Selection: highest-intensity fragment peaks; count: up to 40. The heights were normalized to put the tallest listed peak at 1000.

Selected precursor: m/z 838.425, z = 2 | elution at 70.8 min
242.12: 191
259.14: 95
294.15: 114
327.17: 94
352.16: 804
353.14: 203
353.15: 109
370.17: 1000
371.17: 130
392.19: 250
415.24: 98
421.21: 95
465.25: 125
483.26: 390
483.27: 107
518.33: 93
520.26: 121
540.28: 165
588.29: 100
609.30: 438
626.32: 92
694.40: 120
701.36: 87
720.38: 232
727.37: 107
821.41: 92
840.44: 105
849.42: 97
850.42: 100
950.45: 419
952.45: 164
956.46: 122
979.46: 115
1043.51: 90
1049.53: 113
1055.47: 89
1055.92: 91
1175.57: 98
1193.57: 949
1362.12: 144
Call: (+27.99)-VNQIGSVTESIQAC(+71.04)K - about even; alternatively (+27.99)-VNQIGSVTESLQAC(+71.04)K - about even
The I/L forms fit the peaks equally well.
Precursor neutral mass: 1674.835 Da
Interpreted peaks under the best match:
370.17,b3
1193.57,y11
352.16,b3-H2O
609.30,b6-H2O
950.45,y8
483.26,b4
392.19,y3
720.38,y6
242.12,b2
540.28,b5
465.25,b4-H2O
956.46,b9
520.26,y4
1049.53,y9
353.15,b3-NH3
588.29,y11-H2O(2+)
850.42,y7 M+1
1175.57,y11-H2O
849.42,y7
1043.51,b10

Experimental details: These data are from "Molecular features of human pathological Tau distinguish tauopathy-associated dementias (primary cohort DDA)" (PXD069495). The sample was prepared from Homo sapiens. Enzyme used for proteolysis: trypsin. Instrument: timsTOF Pro.